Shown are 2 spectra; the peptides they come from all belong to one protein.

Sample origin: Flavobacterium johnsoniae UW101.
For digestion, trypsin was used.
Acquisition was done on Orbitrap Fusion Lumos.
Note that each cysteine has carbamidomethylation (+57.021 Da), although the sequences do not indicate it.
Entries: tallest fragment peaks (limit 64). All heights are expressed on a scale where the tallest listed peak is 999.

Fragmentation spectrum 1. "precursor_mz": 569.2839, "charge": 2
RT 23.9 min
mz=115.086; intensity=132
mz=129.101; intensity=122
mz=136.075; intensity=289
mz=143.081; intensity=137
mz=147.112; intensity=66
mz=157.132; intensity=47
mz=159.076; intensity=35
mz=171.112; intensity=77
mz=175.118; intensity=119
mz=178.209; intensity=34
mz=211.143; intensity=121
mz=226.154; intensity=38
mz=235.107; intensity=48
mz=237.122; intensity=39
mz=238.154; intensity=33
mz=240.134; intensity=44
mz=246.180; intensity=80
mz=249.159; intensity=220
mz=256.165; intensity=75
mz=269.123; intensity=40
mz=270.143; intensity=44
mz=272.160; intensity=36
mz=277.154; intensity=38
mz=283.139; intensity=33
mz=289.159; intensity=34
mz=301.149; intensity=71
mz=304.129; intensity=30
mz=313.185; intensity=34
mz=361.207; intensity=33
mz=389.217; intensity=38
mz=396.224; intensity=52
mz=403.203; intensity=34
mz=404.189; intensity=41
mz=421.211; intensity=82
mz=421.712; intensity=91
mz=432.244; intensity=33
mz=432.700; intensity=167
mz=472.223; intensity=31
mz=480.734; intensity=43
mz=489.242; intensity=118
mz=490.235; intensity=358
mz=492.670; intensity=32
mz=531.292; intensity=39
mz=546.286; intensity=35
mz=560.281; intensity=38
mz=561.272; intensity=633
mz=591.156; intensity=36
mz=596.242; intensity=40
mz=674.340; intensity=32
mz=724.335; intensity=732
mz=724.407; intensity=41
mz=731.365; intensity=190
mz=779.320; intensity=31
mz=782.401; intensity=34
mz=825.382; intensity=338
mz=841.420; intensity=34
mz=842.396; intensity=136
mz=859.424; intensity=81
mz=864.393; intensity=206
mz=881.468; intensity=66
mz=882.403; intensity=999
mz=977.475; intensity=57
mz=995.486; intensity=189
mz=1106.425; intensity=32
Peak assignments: 175.118 = y1; 289.159 = y2; 403.203 = y3; 490.235 = y4; 561.272 = y5; 724.335 = y6; 825.382 = y7; 882.403 = y8; 995.486 = y9; 143.081 = b2; 256.165 = b3; 313.185 = b4; 472.223 = y4-H2O; 404.189 = y7-H2O^2+; 864.393 = y8-H2O; 432.700 = y8-H2O^2+; 977.475 = y9-H2O; 489.242 = y9-H2O^2+; 238.154 = b3-H2O; 396.224 = b5-H2O; 115.086 = a2; 560.281 = precursor-H2O^2+; 159.076 = int. GT; 171.112 = int. LG; 235.107 = int. YA; 272.160 = int. LGT; 136.075 = immonium Y
Sequence: AALGTYASNNR
Assignment confidence: 0.99

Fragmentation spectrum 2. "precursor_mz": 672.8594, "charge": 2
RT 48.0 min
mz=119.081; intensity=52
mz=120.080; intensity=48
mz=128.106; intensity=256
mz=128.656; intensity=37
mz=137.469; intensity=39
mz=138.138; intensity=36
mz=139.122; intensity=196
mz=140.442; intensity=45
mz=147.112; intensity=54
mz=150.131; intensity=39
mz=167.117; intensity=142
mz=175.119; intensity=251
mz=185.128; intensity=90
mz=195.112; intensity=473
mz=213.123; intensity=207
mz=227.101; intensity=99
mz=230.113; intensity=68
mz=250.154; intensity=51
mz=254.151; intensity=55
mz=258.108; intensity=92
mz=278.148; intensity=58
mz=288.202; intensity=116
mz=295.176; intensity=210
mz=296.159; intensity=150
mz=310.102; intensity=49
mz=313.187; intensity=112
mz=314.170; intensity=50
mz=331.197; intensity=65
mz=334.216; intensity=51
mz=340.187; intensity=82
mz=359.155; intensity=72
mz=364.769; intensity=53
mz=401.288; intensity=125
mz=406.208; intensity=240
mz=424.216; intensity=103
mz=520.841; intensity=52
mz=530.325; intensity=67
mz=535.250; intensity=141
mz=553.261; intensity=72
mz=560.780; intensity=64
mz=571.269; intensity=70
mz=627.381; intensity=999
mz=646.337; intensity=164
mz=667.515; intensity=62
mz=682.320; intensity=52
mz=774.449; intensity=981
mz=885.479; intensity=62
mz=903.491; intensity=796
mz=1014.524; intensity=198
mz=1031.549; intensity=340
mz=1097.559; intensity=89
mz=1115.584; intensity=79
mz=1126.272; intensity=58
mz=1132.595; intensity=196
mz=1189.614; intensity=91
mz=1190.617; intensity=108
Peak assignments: 175.119 = y1; 288.202 = y2; 401.288 = y3; 530.325 = y4; 627.381 = y5; 774.449 = y6; 903.491 = y7; 1031.549 = y8; 1132.595 = y9; 1189.614 = y10; 213.123 = b2; 314.170 = b3; 571.269 = b5; 885.479 = y7-H2O; 1014.524 = y8-NH3; 195.112 = b2-H2O; 296.159 = b3-H2O; 424.216 = b4-H2O; 553.261 = b5-H2O; 128.106 = a1; 185.128 = a2; 227.101 = int. PE; 230.113 = int. TQ; 258.108 = int. QE; 340.187 = int. PEI; 359.155 = int. TQE; 120.080 = immonium F; 1190.617 = y10 iso1
Sequence: [Acetyl]-LGTQEFPEILR
Assignment confidence: 0.85

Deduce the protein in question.
SusC-like TonB-dependent receptor (Fjoh_0736, A5FLZ8).

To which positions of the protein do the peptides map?
LGTQEFPEILR (139-149), AALGTYASNNR (905-915).

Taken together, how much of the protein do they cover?
In residues: 22 of 942, or 2%.